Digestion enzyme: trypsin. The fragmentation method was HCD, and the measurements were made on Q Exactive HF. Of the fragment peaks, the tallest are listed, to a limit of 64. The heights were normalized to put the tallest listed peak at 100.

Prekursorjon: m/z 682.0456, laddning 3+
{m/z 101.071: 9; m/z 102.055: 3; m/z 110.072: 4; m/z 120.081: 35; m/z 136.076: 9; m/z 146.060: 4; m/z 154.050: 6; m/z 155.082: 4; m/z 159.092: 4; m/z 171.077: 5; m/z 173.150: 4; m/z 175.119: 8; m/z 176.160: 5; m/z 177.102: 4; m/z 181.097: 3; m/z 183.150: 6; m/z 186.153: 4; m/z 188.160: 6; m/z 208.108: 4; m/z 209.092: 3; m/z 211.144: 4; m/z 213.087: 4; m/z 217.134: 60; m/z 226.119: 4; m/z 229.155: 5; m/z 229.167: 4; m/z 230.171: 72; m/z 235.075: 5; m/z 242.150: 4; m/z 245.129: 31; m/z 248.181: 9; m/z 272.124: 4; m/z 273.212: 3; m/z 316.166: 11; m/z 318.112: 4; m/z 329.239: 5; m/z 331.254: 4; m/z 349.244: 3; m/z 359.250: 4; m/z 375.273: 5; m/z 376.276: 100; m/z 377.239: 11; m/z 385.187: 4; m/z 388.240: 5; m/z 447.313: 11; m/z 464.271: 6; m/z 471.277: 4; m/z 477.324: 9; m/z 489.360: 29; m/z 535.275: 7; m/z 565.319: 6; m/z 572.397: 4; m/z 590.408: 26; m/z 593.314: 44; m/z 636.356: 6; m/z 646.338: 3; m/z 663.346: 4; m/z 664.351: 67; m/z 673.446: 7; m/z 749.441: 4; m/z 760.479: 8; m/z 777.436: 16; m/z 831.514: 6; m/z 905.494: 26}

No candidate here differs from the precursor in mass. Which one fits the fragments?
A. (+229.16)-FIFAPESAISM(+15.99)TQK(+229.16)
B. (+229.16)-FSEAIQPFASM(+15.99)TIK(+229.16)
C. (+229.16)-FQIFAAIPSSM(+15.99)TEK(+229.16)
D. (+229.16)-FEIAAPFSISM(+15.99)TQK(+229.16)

B fits best.

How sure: 99%
Assigned peaks: 101.071: Q immonium, 102.055: E immonium, 120.081: F immonium, 217.134: PF-CO internal, 226.119: QP internal, 230.171: whole tag, 235.075: SM(+15.99) internal, 242.150: IQ internal, 245.129: PF internal, 316.166: PFA internal, 349.244: a1, 359.250: y1-NH3, 376.276: y1, 377.239: b1, 464.271: b2, 489.360: y2, 565.319: a3, 572.397: y3-H2O, 590.408: y3, 593.314: b3, 636.356: a4, 646.338: b4-H2O, 664.351: b4, 673.446: y4-CH4SO, 749.441: a5, 760.479: y5-CH4SO, 777.436: b5, 831.514: y6-CH4SO, 905.494: b6